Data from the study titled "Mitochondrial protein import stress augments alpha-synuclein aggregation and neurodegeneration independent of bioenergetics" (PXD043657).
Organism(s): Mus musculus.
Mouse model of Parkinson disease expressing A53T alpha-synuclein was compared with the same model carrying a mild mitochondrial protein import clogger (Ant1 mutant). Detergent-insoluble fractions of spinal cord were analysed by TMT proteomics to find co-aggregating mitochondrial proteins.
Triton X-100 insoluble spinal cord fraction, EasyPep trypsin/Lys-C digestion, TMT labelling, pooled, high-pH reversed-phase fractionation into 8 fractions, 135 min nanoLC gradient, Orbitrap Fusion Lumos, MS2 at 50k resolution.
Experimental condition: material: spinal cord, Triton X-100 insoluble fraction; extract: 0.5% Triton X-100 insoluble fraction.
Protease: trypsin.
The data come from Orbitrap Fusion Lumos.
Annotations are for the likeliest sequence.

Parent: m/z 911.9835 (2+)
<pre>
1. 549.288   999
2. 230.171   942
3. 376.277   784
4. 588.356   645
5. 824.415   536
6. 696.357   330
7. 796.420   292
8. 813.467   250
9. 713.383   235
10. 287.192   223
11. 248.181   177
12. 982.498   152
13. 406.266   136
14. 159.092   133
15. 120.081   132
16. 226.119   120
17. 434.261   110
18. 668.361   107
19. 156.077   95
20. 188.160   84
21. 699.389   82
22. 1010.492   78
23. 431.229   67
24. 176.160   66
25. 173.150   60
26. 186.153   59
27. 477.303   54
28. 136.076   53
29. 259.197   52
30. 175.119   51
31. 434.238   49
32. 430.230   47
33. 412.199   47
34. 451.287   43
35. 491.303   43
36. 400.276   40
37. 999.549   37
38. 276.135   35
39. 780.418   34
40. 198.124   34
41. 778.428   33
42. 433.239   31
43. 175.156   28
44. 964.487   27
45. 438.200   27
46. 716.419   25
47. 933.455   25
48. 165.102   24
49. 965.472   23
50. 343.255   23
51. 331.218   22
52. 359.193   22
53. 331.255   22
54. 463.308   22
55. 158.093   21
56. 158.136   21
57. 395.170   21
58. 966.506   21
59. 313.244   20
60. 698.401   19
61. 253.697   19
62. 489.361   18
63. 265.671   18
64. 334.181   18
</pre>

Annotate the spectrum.
b3+ (549.288) | cleaved tag (230.171) | y1+ (376.277) | y3+ (588.356) | b5+ (824.415) | b4+ (696.357) | a5+ (796.420) | y5+ (813.467) | b1+ (287.192) | a6+ (982.498) | a2+ (406.266) | immonium W (159.092) | immonium F (120.081) | internal PQ (226.119) | b2+ (434.261) | a4+ (668.361) | y4-NH3+ (699.389) | b6+ (1010.492) | a1+ (259.197) | internal QWP (412.199) | y2+ (491.303) | y6+ (999.549) | internal FQ (276.135) | internal PQ-CO (198.124) | internal PQPD (438.200) | y4+ (716.419) | y4-H2O+ (698.401)

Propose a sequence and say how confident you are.
[TMT6plex]-GFDFQWPQPDK[TMT6plex], probability 0.99

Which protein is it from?
Regulator of nonsense transcripts 1 (Upf1, Q9EPU0), residues 740 to 750.

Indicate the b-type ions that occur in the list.
b1, b2, b3, b4, b5 and b6.

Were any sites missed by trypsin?
The peptide contains none.